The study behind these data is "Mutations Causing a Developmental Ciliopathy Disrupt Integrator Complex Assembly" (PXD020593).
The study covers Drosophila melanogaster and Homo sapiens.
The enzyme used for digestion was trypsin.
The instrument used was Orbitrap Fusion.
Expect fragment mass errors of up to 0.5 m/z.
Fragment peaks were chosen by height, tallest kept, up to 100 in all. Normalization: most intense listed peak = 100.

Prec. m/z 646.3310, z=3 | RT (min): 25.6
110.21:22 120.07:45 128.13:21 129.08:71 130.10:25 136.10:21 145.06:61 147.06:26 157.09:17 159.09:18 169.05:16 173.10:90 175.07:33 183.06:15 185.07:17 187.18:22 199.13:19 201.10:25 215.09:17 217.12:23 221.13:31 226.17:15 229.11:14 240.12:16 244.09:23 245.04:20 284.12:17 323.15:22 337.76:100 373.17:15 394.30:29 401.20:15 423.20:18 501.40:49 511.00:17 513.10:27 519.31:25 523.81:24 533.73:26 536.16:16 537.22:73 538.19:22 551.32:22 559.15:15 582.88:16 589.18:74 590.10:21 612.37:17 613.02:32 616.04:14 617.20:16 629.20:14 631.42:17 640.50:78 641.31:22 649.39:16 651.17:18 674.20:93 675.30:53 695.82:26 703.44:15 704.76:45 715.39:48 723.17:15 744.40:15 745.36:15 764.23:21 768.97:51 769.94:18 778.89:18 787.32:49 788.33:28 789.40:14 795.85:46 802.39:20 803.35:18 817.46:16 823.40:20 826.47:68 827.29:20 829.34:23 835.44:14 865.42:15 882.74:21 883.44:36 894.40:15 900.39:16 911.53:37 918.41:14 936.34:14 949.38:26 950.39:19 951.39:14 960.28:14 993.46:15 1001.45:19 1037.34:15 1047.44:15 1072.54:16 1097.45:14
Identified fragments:
mz,ion
110.21,imm H
120.07,imm F
136.10,imm Y
145.06,a2
157.09,y1-18
173.10,b2
175.07,y1
337.76,y5(2+)
401.20,b4
423.20,y3
501.40,y8(2+)
519.31,b9(2+) or y4-18
537.22,y4
538.19,y4+i
589.18,y14(3+)
613.02,y15(3+)
674.20,y5
675.30,y5+i
704.76,y11(2+)
768.97,y12(2+)
787.32,y6
788.33,y6+i
826.47,y13(2+)
883.44,y14(2+) or y7-17
900.39,y7
918.41,y15(2+) or b8-18
936.34,b8
1001.45,y8
1037.34,b9
Putative peptide: TALDKEYDTLLHNFTR (prob. 99%)
PTMs: none; Chemical formula: C86H133N23O28; Precursor error: +1.1 ppm; Share of listed intensity explained: 44%; Cleavages seen: 12 of 15; Observed mass: 1935.971 Da; Order taken from the database: E6-D8, F14-T15